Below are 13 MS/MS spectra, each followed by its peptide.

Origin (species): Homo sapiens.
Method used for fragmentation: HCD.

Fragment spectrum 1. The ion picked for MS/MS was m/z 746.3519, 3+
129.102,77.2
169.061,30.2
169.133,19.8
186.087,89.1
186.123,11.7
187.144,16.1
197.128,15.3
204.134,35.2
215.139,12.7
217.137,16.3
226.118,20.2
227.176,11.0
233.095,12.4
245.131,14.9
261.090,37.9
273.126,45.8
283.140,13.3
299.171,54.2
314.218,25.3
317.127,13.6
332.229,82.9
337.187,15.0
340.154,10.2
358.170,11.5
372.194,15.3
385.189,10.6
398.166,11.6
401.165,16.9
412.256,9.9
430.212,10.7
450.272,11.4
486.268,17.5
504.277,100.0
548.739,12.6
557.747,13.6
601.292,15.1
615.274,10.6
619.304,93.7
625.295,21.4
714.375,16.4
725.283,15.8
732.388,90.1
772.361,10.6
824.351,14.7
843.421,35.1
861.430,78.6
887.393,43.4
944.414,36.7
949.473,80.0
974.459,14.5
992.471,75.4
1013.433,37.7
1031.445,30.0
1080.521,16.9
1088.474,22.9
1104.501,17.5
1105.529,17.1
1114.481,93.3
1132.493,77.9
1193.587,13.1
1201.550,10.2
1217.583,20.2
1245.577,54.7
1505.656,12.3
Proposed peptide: (ac)-MVVERDDGSTLMEIDGDKGK
Est. probability: 99%
Chemical formula: C91H153N25O36S2
Mass error: -0.6 ppm
Observed mass: 2236.034 Da
Peak labels:
m/z 129.102: y1-H2O
m/z 186.123: y2-H2O
m/z 187.144: int(TL-CO)
m/z 197.128: int(TL-H2O)
m/z 204.134: y2
m/z 215.139: int(TL)
m/z 233.095: int(ME-CO)
m/z 245.131: a2
m/z 261.090: int(ME)
m/z 273.126: b2
m/z 314.218: y3-H2O
m/z 332.229: y3
m/z 358.170: int(GDKG)
m/z 372.194: b3
m/z 401.165: int(IDGD)
m/z 486.268: y5-H2O
m/z 504.277: y5
m/z 557.747: b10-H2O^2
m/z 601.292: y6-H2O
m/z 619.304: y6
m/z 714.375: y7-H2O
m/z 732.388: y7
m/z 772.361: b6
m/z 843.421: y8-H2O
m/z 861.430: y8
m/z 887.393: b7
m/z 944.414: b8
m/z 974.459: y9-H2O
m/z 992.471: y9
m/z 1013.433: b9-H2O
m/z 1031.445: b9
m/z 1104.501: a10
m/z 1114.481: b10-H2O
m/z 1132.493: b10
m/z 1217.583: a11
m/z 1245.577: b11
m/z 1505.656: b13

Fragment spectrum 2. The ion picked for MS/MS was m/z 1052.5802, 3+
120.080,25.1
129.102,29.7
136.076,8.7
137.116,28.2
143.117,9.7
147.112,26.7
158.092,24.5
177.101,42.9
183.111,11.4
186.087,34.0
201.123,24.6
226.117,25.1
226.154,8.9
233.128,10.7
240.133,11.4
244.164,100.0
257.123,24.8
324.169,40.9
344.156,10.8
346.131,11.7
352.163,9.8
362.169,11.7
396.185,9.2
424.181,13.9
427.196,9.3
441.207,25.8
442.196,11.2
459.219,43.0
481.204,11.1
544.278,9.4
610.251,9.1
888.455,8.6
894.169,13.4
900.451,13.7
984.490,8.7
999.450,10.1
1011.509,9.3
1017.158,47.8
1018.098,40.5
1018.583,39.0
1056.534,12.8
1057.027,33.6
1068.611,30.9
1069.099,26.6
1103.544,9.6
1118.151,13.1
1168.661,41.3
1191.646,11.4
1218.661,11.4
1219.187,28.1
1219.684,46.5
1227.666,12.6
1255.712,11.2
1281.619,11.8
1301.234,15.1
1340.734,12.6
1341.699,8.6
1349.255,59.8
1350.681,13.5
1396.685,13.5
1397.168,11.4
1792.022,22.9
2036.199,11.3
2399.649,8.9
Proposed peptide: LSGSNPYTTVTPQIINSKWEKVQQLVPK
Est. probability: 90%
Chemical formula: C143H231N37O43
Mass error: +5.1 ppm
Observed mass: 3154.719 Da
Peak labels:
m/z 129.102: y1-H2O
m/z 136.076: imm. Y
m/z 147.112: y1
m/z 183.111: b2-H2O
m/z 201.123: b2
m/z 226.117: int(PQ)
m/z 226.154: y2-H2O
m/z 240.133: b3-H2O
m/z 244.164: y2
m/z 257.123: int(QQ)
m/z 344.156: int(PYT-H2O)
m/z 362.169: int(PYT)
m/z 441.207: b5-H2O
m/z 442.196: b5-NH3
m/z 459.219: b5
m/z 1018.098: y17^2
m/z 1068.611: y18^2
m/z 1103.544: b11-H2O
m/z 1118.151: y19^2
m/z 1168.661: y20^2
m/z 1219.187: y21^2
m/z 1219.684: y21^2 M+1
m/z 1340.734: y23-NH3^2
m/z 1341.699: b24-H2O^2
m/z 1349.255: y23^2
m/z 1350.681: b24^2
m/z 1792.022: y15-H2O

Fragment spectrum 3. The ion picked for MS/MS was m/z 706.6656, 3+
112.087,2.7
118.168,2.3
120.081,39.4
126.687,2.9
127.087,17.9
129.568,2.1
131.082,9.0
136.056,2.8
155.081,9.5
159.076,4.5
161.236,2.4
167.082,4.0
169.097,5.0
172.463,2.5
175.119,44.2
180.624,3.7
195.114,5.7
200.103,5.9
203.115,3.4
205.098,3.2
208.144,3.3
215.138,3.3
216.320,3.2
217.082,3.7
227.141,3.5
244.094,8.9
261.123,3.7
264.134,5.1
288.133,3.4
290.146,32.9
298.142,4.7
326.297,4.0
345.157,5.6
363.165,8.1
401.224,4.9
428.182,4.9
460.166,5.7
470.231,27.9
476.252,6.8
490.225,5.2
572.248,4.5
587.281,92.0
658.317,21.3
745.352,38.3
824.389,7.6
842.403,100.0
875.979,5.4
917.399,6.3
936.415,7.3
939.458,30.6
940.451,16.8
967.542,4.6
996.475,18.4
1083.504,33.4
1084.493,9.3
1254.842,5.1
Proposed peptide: SAFGLTDDQVSGPPSAPAEDR as its M+1 isotope
Est. probability: 90%
Chemical formula: C89H137N25O35
Observed mass: 2116.975 Da (M+1 peak)
Peak labels:
m/z 112.087: imm. R-NH3
m/z 120.081: imm. F
m/z 127.087: int(GP-CO)
m/z 131.082: a2
m/z 155.081: int(GP)
m/z 159.076: b2
m/z 169.097: int(AP)
m/z 175.119: y1
m/z 195.114: int(PP)
m/z 205.098: int(FG)
m/z 215.138: int(LT)
m/z 217.082: int(TD)
m/z 244.094: int(DQ)
m/z 288.133: b3-H2O
m/z 290.146: y2
m/z 298.142: int(PAE)
m/z 345.157: b4-H2O
m/z 363.165: b4
m/z 460.166: int(TDDQ)
m/z 470.231: y9^2
m/z 476.252: b5
m/z 490.225: y4
m/z 587.281: y5
m/z 658.317: y6
m/z 745.352: y7
m/z 824.389: y8-H2O
m/z 842.403: y8
m/z 917.399: b9-H2O
m/z 939.458: y9
m/z 996.475: y10
m/z 1083.504: y11

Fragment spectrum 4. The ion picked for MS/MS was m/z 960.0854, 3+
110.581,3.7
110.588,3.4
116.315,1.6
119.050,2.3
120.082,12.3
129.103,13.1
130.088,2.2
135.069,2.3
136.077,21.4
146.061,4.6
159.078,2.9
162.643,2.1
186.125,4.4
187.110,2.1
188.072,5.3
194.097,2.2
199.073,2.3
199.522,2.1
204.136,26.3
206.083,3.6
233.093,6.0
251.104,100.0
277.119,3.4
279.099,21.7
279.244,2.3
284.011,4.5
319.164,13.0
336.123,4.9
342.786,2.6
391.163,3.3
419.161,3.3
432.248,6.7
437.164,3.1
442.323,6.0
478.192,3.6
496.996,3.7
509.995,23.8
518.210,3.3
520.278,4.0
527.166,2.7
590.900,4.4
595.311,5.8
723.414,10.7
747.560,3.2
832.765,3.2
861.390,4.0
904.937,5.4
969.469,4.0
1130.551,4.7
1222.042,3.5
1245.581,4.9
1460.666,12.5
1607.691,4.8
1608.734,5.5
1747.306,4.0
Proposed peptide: DYGTDNFEESIFSQDYEDKYLDGK
Est. probability: 99%
Chemical formula: C127H176N28O49
Mass error: +7.0 ppm
Observed mass: 2877.234 Da
Peak labels:
m/z 120.082: imm. F
m/z 129.103: y1-H2O
m/z 130.088: y1-NH3
m/z 136.077: imm. Y
m/z 159.078: int(GT)
m/z 186.125: y2-H2O
m/z 187.110: y2-NH3
m/z 204.136: y2
m/z 251.104: a2
m/z 277.119: int(FE)
m/z 279.099: b2
m/z 319.164: y3
m/z 336.123: b3
m/z 391.163: int(NFE)
m/z 419.161: b4-H2O
m/z 432.248: y4
m/z 437.164: b4
m/z 520.278: int(DKYL)
m/z 595.311: y5
m/z 723.414: y6
m/z 1130.551: y9
m/z 1245.581: y10
m/z 1460.666: y12

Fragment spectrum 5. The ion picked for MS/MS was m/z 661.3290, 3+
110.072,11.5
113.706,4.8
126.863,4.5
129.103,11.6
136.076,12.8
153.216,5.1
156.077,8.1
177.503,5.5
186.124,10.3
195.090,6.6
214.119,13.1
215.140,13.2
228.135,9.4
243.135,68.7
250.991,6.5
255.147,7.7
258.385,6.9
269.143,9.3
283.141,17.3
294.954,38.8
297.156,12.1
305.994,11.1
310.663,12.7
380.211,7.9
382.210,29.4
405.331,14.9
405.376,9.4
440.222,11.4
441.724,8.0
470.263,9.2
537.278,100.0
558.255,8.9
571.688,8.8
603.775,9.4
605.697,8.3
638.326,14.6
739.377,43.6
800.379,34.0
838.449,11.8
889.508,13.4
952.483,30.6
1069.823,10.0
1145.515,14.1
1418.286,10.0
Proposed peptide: IEVQTNDMVNVTTPGQVH
Est. probability: 99%
Chemical formula: C83H136N24O30S
Mass error: +3.9 ppm
Observed mass: 1980.965 Da
Peak labels:
m/z 110.072: imm. H
m/z 156.077: y1
m/z 186.124: int(VN-CO)
m/z 214.119: int(VN)
m/z 215.140: a2
m/z 228.135: int(VQ)
m/z 243.135: b2
m/z 255.147: y2
m/z 269.143: y5^2
m/z 283.141: int(PGQ)
m/z 310.663: y6-H2O^2
m/z 382.210: int(PGQV)
m/z 440.222: y4
m/z 470.263: b4
m/z 537.278: y5
m/z 638.326: y6
m/z 739.377: y7
m/z 800.379: b7
m/z 838.449: y8
m/z 952.483: y9

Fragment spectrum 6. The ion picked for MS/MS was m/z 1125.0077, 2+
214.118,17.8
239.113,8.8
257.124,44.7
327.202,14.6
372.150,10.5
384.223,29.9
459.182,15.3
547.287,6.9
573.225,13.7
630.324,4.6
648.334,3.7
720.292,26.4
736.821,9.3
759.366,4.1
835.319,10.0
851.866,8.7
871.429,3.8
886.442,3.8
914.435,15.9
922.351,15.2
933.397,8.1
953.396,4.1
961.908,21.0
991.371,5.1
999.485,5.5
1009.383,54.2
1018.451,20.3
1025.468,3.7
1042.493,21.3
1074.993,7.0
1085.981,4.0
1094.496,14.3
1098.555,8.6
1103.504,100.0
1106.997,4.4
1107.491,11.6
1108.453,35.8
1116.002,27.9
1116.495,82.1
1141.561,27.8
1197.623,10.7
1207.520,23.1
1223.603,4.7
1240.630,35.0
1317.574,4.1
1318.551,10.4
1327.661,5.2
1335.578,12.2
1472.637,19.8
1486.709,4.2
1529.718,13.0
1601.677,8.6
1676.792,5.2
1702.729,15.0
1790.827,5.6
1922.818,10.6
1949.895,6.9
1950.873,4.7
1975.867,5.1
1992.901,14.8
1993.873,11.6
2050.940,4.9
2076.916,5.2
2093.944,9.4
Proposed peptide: (carb)-GILGYTEHQVVSSDFNSDTH
Est. probability: 99%
Chemical formula: C96H141N27O36
Mass error: -1.1 ppm
Observed mass: 2248.001 Da
Peak labels:
m/z 214.118: b2
m/z 239.113: y2-H2O
m/z 257.124: y2
m/z 327.202: b3
m/z 372.150: y3
m/z 384.223: b4
m/z 459.182: y4
m/z 547.287: b5
m/z 573.225: y5
m/z 630.324: b6-H2O
m/z 648.334: b6
m/z 720.292: y6
m/z 736.821: y13^2
m/z 759.366: b7-H2O
m/z 835.319: y7
m/z 851.866: y15^2
m/z 886.442: a8
m/z 914.435: b8
m/z 922.351: y8
m/z 933.397: y16^2
m/z 953.396: y17-NH3^2
m/z 961.908: y17^2
m/z 991.371: y9-H2O
m/z 1009.383: y9
m/z 1018.451: y18^2
m/z 1025.468: b9-NH3
m/z 1042.493: b9
m/z 1074.993: y19^2
m/z 1108.453: y10
m/z 1116.002: precursor-H2O^2
m/z 1116.495: precursor-NH3^2
m/z 1141.561: b10
m/z 1207.520: y11
m/z 1223.603: b11-NH3
m/z 1240.630: b11
m/z 1317.574: y12-H2O
m/z 1318.551: y12-NH3
m/z 1327.661: b12
m/z 1335.578: y12
m/z 1472.637: y13
m/z 1529.718: b14
m/z 1601.677: y14
m/z 1676.792: b15
m/z 1702.729: y15
m/z 1790.827: b16
m/z 1922.818: y17
m/z 1975.867: b18-NH3
m/z 1992.901: b18
m/z 2076.916: b19-NH3
m/z 2093.944: b19

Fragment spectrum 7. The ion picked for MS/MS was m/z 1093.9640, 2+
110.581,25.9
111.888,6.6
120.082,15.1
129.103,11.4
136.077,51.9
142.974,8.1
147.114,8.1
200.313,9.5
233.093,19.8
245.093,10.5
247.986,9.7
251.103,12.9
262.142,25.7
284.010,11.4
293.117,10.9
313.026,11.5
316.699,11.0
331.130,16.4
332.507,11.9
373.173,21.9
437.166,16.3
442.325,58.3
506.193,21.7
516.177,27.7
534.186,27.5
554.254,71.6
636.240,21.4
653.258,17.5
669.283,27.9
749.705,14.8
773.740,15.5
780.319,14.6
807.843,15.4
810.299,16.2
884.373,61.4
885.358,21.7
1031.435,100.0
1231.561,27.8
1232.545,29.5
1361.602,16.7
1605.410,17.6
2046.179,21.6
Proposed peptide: YGTDNFEESIFSQDYEDK
Est. probability: 90%
Chemical formula: C96H131N21O38
Mass error: +7.8 ppm
Observed mass: 2185.913 Da
Peak labels:
m/z 120.082: imm. F
m/z 129.103: y1-H2O
m/z 136.077: imm. Y
m/z 147.114: y1
m/z 262.142: y2
m/z 293.117: int(YE)
m/z 331.130: int(TDN)
m/z 373.173: y3-H2O
m/z 437.166: b4
m/z 506.193: int(DNFE)
m/z 534.186: b5-NH3
m/z 554.254: y4
m/z 669.283: y5
m/z 780.319: y6-NH3
m/z 810.299: b7-NH3
m/z 884.373: y7
m/z 1031.435: y8
m/z 1231.561: y10

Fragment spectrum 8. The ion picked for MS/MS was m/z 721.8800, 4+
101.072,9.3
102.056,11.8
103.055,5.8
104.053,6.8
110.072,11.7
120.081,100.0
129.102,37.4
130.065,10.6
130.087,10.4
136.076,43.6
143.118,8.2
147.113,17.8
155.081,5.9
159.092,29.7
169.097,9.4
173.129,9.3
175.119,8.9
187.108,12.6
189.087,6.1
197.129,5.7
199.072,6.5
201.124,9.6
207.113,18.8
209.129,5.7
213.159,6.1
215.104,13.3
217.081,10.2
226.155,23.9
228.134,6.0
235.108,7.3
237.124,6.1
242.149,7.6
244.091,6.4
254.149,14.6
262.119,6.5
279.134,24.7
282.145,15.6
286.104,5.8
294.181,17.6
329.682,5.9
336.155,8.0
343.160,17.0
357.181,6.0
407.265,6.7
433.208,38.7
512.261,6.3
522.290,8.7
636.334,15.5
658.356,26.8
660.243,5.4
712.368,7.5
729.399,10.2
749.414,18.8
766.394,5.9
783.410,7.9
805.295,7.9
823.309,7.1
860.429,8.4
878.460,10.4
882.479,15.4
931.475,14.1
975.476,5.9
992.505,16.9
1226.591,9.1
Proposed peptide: LFNHLSAVSESIQALGWVAMAPKPGPY as its M+1 isotope
Est. probability: 90%
Chemical formula: C134H203N33O36S
Observed mass: 2883.491 Da (M+1 peak)
Peak labels:
m/z 101.072: imm. Q
m/z 102.056: imm. E
m/z 104.053: imm. M
m/z 110.072: imm. H
m/z 120.081: imm. F
m/z 136.076: imm. Y
m/z 155.081: int(PG)
m/z 159.092: imm. W
m/z 169.097: int(AP)
m/z 173.129: int(LS-CO)
m/z 187.108: int(VS)
m/z 189.087: int(SE-CO)
m/z 199.072: int(SE-H2O)
m/z 201.124: int(LS)
m/z 217.081: int(SE)
m/z 226.155: int(PK)
m/z 242.149: int(IQ)
m/z 262.119: int(FN)
m/z 279.134: y2
m/z 329.682: y6^2
m/z 336.155: y3
m/z 433.208: y4
m/z 512.261: b4
m/z 658.356: y6
m/z 712.368: b6
m/z 729.399: y7
m/z 766.394: b7-NH3
m/z 783.410: b7
m/z 860.429: y8
m/z 882.479: b8
m/z 931.475: y9
m/z 992.505: y19-H2O^2

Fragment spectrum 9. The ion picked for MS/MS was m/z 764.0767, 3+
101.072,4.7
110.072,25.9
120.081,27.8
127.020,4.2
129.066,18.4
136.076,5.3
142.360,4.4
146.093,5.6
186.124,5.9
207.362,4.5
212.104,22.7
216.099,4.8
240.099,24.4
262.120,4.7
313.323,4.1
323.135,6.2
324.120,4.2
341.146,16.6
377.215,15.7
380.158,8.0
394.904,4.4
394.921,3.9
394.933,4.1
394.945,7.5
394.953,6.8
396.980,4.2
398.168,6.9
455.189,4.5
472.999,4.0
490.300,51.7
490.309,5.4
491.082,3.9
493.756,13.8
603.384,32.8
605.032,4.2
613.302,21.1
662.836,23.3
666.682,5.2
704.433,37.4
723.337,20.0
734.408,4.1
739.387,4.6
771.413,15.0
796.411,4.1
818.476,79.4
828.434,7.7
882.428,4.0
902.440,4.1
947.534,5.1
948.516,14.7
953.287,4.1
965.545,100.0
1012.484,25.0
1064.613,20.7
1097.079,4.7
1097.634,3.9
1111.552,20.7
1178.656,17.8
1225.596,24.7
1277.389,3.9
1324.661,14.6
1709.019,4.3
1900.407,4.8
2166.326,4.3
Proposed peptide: (ac)-AGERRKGTDVNVFNTILTTR
Est. probability: 90%
Chemical formula: C97H164N32O32
Mass error: -4.7 ppm
Observed mass: 2289.208 Da
Peak labels:
m/z 120.081: imm. F
m/z 186.124: int(KG)
m/z 216.099: int(NT)
m/z 262.120: int(FN)
m/z 377.215: y3
m/z 490.300: y4
m/z 603.384: y5
m/z 704.433: y6
m/z 818.476: y7
m/z 947.534: y8-H2O
m/z 948.516: y8-NH3
m/z 965.545: y8
m/z 1064.613: y9
m/z 1178.656: y10

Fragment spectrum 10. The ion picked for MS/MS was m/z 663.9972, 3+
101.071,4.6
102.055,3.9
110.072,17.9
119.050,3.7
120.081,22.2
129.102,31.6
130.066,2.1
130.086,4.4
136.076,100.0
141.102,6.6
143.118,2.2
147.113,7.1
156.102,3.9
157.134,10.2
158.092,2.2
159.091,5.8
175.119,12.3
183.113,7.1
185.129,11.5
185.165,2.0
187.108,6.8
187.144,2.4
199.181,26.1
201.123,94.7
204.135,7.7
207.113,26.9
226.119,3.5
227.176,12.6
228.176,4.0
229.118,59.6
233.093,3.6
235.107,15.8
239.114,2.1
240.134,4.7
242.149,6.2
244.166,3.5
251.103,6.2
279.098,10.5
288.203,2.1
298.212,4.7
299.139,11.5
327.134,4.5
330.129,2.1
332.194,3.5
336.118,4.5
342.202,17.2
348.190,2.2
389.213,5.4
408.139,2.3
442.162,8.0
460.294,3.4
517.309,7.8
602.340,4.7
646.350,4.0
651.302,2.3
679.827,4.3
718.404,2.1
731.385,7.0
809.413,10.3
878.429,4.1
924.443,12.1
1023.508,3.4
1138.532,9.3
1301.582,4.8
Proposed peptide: DLLIAYYDVDYEKNAKG
Est. probability: 99%
Chemical formula: C91H136N20O30
Mass error: -1.7 ppm
Observed mass: 1988.970 Da
Peak labels:
m/z 102.055: imm. E
m/z 136.076: imm. Y
m/z 157.134: int(IA-CO)
m/z 185.129: int(IA)
m/z 187.108: y2-NH3
m/z 199.181: int(LL-CO)
m/z 201.123: a2
m/z 204.135: y2
m/z 207.113: int(AY-CO)
m/z 227.176: int(LL)
m/z 229.118: b2
m/z 235.107: int(AY)
m/z 251.103: int(YD-CO)
m/z 279.098: int(YD)
m/z 298.212: int(LIA)
m/z 299.139: int(YY-CO)
m/z 327.134: int(YY)
m/z 330.129: int(DVD)
m/z 342.202: b3
m/z 348.190: int(IAY)
m/z 389.213: y4
m/z 408.139: int(DYE)
m/z 442.162: int(YYD)
m/z 517.309: y5
m/z 646.350: y6
m/z 651.302: y11^2
m/z 809.413: y7
m/z 924.443: y8
m/z 1023.508: y9
m/z 1138.532: y10

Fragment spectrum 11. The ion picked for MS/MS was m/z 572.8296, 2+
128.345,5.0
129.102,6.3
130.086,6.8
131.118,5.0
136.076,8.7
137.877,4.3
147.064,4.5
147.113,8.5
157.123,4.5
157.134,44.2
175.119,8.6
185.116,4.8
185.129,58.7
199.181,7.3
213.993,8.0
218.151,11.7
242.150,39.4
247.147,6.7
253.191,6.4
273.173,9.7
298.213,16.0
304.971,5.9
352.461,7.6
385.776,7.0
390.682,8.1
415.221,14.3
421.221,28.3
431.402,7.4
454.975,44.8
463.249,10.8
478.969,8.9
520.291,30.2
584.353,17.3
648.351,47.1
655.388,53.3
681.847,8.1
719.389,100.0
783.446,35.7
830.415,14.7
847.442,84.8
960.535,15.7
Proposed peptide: ALLQAQVVM(ox)R
Est. probability: 99%
Chemical formula: C49H89N15O14S
Mass error: +1.1 ppm
Observed mass: 1143.645 Da
Peak labels:
m/z 157.134: a2
m/z 175.119: y1
m/z 185.129: b2
m/z 242.150: int(LQ)
m/z 298.213: b3
m/z 421.221: y3
m/z 520.291: y4
m/z 584.353: y5-CH4SO
m/z 648.351: y5
m/z 655.388: y6-CH4SO
m/z 719.389: y6
m/z 783.446: y7-CH4SO
m/z 830.415: y7-NH3
m/z 847.442: y7
m/z 960.535: y8

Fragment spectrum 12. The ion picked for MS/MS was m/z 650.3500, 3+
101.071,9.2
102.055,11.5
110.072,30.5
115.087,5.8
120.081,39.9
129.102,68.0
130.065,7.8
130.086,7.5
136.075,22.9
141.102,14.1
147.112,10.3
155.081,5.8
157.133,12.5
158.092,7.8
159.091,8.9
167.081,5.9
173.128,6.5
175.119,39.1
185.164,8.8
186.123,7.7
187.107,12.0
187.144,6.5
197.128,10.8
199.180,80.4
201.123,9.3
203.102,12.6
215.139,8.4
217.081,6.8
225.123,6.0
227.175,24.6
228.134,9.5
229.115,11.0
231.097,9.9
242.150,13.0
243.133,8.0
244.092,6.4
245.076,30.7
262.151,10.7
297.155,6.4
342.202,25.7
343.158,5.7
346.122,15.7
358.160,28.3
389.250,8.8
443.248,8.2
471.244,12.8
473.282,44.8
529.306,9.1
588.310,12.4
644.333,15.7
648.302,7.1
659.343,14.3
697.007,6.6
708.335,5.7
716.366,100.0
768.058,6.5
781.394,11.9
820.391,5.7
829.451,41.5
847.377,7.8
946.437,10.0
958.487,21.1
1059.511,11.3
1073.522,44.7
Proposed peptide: (ac)-HIIPFILDEIGADVQAR
Est. probability: 90%
Chemical formula: C89H141N23O26
Mass error: -7.0 ppm
Observed mass: 1948.028 Da
Peak labels:
m/z 101.071: imm. Q
m/z 102.055: imm. E
m/z 110.072: imm. H
m/z 120.081: imm. F
m/z 158.092: y1-NH3
m/z 175.119: y1
m/z 242.150: int(IGA)
m/z 244.092: int(GAD)
m/z 342.202: int(ILD)
m/z 343.158: int(DVQ)
m/z 358.160: int(LDE)
m/z 471.244: int(ILDE)
m/z 473.282: y4
m/z 588.310: y5
m/z 659.343: y6
m/z 716.366: y7
m/z 829.451: y8
m/z 958.487: y9
m/z 1073.522: y10

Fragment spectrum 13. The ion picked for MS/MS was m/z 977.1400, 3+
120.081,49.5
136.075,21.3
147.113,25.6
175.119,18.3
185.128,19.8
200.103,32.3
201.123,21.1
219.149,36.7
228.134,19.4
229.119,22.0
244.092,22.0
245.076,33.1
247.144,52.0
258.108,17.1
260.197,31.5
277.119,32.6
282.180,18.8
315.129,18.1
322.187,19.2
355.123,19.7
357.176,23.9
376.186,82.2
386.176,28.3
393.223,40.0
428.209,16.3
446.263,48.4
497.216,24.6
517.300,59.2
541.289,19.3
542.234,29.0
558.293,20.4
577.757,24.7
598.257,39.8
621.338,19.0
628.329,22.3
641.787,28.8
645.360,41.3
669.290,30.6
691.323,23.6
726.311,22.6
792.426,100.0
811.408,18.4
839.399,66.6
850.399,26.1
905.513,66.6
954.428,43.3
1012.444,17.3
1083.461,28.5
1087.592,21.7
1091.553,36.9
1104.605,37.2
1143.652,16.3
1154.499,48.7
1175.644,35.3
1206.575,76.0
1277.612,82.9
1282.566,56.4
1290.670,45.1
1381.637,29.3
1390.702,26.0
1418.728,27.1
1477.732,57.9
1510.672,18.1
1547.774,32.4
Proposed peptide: NRDPDAGIDEAQVEQDAQALFQAGELK as its M+1 isotope
Est. probability: 90%
Chemical formula: C123H194N36O47
Observed mass: 2928.398 Da (M+1 peak)
Peak labels:
m/z 120.081: imm. F
m/z 147.113: y1
m/z 185.128: int(AL)
m/z 200.103: int(AQ)
m/z 201.123: int(ID-CO)
m/z 228.134: int(QV)
m/z 229.119: int(ID)
m/z 244.092: int(QD)
m/z 245.076: int(DE)
m/z 258.108: int(EQ)
m/z 260.197: y2
m/z 315.129: int(QDA)
m/z 357.176: int(QVE)
m/z 386.176: b3
m/z 446.263: y4
m/z 517.300: y5
m/z 542.234: b10^2
m/z 577.757: b11^2
m/z 598.257: b5
m/z 628.329: y6-NH3
m/z 641.787: b12^2
m/z 645.360: y6
m/z 669.290: b6
m/z 691.323: b13^2
m/z 726.311: b7
m/z 792.426: y7
m/z 811.408: a8
m/z 839.399: b8
m/z 905.513: y8
m/z 954.428: b9
m/z 1012.444: b19^2
m/z 1083.461: b10
m/z 1087.592: y10-NH3
m/z 1104.605: y10
m/z 1154.499: b11
m/z 1175.644: y11
m/z 1206.575: b22^2
m/z 1282.566: b12
m/z 1290.670: y12
m/z 1381.637: b13
m/z 1418.728: y13
m/z 1510.672: b14
m/z 1547.774: y14